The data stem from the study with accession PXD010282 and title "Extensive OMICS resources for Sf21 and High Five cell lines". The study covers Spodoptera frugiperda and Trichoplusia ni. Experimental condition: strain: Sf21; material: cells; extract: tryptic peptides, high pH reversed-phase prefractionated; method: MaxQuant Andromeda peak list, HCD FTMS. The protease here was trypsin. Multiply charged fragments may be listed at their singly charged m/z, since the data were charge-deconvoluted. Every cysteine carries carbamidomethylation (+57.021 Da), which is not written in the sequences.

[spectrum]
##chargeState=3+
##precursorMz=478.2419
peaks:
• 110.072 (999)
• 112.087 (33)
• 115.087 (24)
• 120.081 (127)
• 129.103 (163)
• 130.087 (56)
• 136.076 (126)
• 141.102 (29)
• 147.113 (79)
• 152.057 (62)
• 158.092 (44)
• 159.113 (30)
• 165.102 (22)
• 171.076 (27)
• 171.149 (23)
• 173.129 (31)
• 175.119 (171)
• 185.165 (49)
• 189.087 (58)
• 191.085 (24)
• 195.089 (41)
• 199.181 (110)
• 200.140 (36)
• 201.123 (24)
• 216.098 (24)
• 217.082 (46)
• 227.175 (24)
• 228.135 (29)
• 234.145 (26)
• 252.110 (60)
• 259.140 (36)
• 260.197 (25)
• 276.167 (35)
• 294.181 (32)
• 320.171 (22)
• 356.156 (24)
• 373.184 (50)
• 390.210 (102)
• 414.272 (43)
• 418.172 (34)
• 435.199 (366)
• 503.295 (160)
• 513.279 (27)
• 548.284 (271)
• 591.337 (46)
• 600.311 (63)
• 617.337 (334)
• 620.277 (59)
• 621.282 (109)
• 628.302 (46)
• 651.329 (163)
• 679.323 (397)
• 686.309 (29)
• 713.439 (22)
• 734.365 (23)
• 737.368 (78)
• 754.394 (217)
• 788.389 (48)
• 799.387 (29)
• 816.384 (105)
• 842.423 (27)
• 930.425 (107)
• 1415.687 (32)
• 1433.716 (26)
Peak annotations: 175.12 -> y1 +R | 276.17 -> y2 +T | 390.21 -> y3 +N | 503.30 -> y4 +I | 617.34 -> y5 +N | 754.39 -> y6 +H | 320.17 -> b2 +RY | 435.20 -> b3 +D | 548.28 -> b4 +L | 679.32 -> b5 +M | 816.38 -> b6 +H | 930.43 -> b7 +N | 158.09 -> y1-NH3 | 259.14 -> y2-NH3 | 373.18 -> y3-NH3 | 600.31 -> y5-NH3 | 737.37 -> y6-NH3 | 418.17 -> b3-NH3 | 651.33 -> a5 | 788.39 -> a6 | 200.14 -> int. NI-CO | 216.10 -> int. NT | 228.14 -> int. NI | 252.11 -> int. HN | 110.07 -> imm. H | 112.09 -> imm. R-NH3 | 136.08 -> imm. Y
Candidates:
- RYDLMHNINTR [secure]
Calculated mass: 1431.7041 Da | Bond coverage: 9 of 10 | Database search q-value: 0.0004